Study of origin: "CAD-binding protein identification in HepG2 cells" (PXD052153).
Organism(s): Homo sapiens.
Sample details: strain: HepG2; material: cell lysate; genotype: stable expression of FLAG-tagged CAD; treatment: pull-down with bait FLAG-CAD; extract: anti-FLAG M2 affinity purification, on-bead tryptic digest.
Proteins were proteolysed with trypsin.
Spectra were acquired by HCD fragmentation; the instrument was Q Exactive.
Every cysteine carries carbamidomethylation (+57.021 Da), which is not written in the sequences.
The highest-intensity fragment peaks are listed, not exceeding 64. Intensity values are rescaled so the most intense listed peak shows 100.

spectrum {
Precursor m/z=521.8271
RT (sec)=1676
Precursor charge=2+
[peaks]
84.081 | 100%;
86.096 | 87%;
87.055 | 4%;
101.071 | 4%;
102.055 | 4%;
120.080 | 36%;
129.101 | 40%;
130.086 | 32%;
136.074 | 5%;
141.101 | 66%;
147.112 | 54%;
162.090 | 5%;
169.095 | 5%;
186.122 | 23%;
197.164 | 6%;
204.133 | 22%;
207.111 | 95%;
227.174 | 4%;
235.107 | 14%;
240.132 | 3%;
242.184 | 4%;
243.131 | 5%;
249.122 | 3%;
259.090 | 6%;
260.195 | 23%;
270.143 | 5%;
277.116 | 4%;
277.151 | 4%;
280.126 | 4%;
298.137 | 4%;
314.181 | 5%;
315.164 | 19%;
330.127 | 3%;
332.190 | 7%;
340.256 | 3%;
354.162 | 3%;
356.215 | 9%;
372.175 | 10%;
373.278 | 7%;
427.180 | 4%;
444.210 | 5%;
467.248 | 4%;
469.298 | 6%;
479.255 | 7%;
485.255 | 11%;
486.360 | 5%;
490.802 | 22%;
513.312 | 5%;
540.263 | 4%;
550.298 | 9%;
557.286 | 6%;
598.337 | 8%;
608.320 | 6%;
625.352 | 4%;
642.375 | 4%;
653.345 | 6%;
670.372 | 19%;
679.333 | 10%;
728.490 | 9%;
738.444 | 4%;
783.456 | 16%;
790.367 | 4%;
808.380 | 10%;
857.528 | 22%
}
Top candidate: KGEK(glut)LILK
Confidence in the match: probable, 90%
Other possibilities: none in contention
Mods: glutarylation on K4
Formula: C48H87N11O14
Theoretical neutral mass: 1041.6434 Da
Backbone bonds with an ion: 6 of 7
Protein's organism: Homo sapiens
Precursor neutral mass: 1041.640 Da
Order taken from the database: K1-G2
Explained peaks:
84.081: immonium K-NH3
86.096: immonium L/I
102.055: immonium E
129.101: y1-H2O
130.086: y1-NH3
147.112: y1
169.095: b2-NH3
186.122: b2
242.184: y2-H2O
260.195: y2
270.143: b4-H2O++
298.137: b3-NH3
315.164: b3
340.256: internal-LIL
373.278: y3
467.248: internal-EK(glut)L-H2O
469.298: internal-K(glut)LI
485.255: internal-EK(glut)L
486.360: y4
513.312: precursor-NH3++
540.263: b4-NH3
557.286: b4
598.337: internal-EK(glut)LI
642.375: a5
653.345: b5-NH3
670.372: b5
728.490: y5
783.456: b6
857.528: y6